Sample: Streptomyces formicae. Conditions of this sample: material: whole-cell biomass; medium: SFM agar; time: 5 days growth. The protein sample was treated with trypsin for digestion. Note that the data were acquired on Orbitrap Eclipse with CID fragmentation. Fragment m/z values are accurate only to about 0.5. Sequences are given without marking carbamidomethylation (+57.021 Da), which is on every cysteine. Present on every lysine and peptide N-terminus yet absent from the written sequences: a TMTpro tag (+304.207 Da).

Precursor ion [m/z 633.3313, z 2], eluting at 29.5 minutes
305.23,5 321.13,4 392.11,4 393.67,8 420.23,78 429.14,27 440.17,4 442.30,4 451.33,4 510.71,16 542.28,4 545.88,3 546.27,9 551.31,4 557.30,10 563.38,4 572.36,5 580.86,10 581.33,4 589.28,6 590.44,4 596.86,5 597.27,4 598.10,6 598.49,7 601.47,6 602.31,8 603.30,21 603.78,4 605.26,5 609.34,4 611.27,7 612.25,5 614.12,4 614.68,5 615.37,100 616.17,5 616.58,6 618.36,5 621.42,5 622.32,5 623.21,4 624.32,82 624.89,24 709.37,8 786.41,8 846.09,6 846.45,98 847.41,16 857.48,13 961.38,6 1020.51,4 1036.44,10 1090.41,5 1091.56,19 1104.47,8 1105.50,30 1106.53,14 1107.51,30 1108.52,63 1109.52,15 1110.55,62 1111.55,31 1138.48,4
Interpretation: DHSAAAYAR
Posterior probability: 99%
Modified residues: only the fixed ones | Calculated mass: 1264.6485 Da | Error: -0.3 ppm | Bond coverage: 7 of 8 | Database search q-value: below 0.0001 | Source protein: L-fuco-beta-pyranose dehydrogenase (KY5_1356c, A0A291Q4I1)
Assignments: 551.31 is y5 | 709.37 is y7 | 846.45 is y8 | 420.23 is b1 | 557.30 is b2 | 786.41 is b5 | 857.48 is b6 | 429.14 is b6^2 | 1020.51 is b7 | 510.71 is b7^2 | 1091.56 is b8 | 546.27 is b8^2 | 605.26 is y6-NH3 | 624.32 is prec-H2O^2 | 847.41 is y8 iso1